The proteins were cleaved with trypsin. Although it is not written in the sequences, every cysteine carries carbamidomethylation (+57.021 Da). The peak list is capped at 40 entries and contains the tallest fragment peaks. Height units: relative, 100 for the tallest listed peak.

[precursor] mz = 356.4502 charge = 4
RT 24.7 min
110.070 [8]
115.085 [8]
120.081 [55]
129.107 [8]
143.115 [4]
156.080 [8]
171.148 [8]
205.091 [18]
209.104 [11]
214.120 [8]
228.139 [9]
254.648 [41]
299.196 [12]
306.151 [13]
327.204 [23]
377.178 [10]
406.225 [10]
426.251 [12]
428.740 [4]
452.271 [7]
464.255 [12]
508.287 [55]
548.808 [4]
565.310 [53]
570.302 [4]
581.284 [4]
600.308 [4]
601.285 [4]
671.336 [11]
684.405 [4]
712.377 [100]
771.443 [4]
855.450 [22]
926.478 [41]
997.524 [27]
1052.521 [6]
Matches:
#1 VVAGVATALGHKYH (0.60)
Measured neutral mass: 1421.772 Da
Fragment ions:
y_8 926.478
y_9 997.524
y_10^2+ 548.808
b_4 327.204
a_2 171.148
imm H 110.070